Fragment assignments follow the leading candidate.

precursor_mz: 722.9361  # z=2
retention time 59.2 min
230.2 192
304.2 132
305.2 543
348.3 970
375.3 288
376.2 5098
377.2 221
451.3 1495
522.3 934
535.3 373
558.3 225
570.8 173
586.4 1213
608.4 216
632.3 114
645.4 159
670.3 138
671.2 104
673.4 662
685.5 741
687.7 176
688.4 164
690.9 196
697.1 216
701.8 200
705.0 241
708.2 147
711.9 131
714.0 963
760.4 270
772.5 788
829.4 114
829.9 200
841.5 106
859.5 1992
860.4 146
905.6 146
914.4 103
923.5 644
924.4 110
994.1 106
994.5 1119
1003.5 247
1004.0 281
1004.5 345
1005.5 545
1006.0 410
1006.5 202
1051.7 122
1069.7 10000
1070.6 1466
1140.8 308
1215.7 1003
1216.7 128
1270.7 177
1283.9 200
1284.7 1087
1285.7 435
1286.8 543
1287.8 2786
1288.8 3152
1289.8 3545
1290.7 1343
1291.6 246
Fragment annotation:
m/z 451.3: y1 +K[TMTpro]
m/z 522.3: y2 +A
m/z 685.5: y3 +Y
m/z 772.5: y4 +S
m/z 859.5: y5 +S
m/z 1069.7: y7 +PI
m/z 535.3: y7(2+)
m/z 376.2: b1 +[TMTpro]-A
m/z 586.4: b3 +PI
m/z 673.4: b4 +S
m/z 760.4: b5 +S
m/z 923.5: b6 +Y
m/z 994.5: b7 +A
m/z 905.6: b6-H2O
m/z 348.3: a1
m/z 558.3: a3
m/z 714.0: prec-H2O(2+)
m/z 377.2: b1 13C
m/z 860.4: y5 13C
m/z 924.4: b6 13C
m/z 1070.6: y7 13C
Call: [TMTpro]-APISSYAK[TMTpro] (prob. 99%)
PTMs: a TMTpro tag on the N-terminus and a TMTpro tag on K8 | Chemical formula: C54[13C]14H111N11[15N]4O18 | Calculated mass: 1443.8583 Da | Precursor mass error: -0.4 ppm | Explained intensity: 58% | Protein: Catalase (KY5_5164c, A0A291QEZ8) | Precursor neutral mass: 1443.858 Da

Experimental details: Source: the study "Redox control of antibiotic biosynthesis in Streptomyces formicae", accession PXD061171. The analysed material came from Streptomyces formicae. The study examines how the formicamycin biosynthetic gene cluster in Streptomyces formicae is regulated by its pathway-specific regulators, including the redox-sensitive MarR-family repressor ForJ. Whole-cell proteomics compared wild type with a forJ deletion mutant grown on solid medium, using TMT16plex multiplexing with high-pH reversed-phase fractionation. Experimental condition: material: whole-cell biomass; medium: SFM agar; time: 5 days growth. Peptides were generated by digestion with trypsin. Peptides were fragmented with CID and the spectra were recorded on Orbitrap Eclipse. Fragment m/z values are accurate only to about 0.5.